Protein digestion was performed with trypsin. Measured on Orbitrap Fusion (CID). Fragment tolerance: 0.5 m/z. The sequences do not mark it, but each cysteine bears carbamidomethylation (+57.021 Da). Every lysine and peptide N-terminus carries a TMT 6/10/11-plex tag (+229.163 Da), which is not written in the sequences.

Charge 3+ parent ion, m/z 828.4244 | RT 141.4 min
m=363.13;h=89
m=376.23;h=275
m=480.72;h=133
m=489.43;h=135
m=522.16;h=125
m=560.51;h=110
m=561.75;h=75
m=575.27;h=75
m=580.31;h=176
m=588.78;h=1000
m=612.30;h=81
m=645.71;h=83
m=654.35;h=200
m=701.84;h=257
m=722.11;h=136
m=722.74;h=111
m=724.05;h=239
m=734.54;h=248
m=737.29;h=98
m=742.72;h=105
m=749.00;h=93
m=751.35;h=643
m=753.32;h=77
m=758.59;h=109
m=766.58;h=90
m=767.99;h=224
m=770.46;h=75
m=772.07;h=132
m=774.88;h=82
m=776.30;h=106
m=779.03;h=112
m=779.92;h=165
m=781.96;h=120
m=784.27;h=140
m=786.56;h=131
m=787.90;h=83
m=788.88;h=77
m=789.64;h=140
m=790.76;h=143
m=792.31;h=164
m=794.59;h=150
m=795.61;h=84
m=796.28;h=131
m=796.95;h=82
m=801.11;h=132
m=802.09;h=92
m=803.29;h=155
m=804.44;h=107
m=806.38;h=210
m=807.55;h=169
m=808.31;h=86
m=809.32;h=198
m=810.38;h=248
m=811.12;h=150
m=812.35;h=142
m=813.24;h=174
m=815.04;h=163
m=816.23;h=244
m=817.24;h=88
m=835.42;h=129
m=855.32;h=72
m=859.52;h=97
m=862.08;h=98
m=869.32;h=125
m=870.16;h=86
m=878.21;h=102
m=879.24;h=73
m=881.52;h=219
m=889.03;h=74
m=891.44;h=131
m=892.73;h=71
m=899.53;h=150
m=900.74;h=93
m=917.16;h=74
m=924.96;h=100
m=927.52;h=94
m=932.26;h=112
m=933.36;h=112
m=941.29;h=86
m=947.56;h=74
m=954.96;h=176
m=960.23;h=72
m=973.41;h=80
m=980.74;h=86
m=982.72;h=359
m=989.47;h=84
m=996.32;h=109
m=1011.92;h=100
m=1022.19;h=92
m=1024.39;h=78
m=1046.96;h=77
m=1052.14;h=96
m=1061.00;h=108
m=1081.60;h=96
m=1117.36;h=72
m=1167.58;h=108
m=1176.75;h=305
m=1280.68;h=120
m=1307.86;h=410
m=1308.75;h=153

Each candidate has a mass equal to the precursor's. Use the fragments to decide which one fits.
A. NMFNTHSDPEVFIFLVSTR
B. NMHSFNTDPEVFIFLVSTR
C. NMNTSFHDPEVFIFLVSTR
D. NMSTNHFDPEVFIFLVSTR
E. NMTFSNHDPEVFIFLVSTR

Pick B, NMHSFNTDPEVFIFLVSTR. Matched b and y ions: 16 for A, 20 for B, 18 for C, 16 for D and 18 for E.

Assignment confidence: 99%
Peak labels: 363.13 y(3), 575.27 y(5), 588.78 b(8)++, 612.30 b(3), 701.84 b(10)++, 751.35 b(11)++, 835.42 y(7), 881.52 b(13)++, 982.72 y(8), 1011.92 b(15)++, 1176.75 b(8), 1307.86 y(11), 1308.75 y(11) isotope